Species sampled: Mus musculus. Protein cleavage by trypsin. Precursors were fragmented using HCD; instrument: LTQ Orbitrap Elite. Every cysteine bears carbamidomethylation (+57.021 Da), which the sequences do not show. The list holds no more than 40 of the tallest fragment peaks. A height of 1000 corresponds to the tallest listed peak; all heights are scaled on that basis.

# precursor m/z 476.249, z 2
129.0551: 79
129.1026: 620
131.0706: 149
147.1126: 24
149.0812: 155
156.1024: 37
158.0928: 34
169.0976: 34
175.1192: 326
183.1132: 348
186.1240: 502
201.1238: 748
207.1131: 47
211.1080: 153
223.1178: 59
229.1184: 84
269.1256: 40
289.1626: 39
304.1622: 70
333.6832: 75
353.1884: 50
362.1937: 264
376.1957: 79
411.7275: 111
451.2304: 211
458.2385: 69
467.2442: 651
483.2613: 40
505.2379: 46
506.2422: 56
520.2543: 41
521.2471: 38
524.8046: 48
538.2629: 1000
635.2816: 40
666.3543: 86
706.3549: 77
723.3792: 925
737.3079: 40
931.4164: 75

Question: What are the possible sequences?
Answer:
1. EVGKSFER - firm

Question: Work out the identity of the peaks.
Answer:
m/z 175.1192: y1
m/z 304.1622: y2
m/z 451.2304: y3
m/z 538.2629: y4
m/z 666.3543: y5
m/z 333.6832: y5(2+)
m/z 723.3792: y6
m/z 362.1937: y6(2+)
m/z 411.7275: y7(2+)
m/z 229.1184: b2
m/z 158.0928: y1-17
m/z 520.2543: y4-18
m/z 706.3549: y6-17
m/z 353.1884: y6-18(2+)
m/z 211.1080: b2-18
m/z 483.2613: b5-18
m/z 201.1238: a2
m/z 467.2442: precursor-18(2+)
m/z 186.1240: internal GK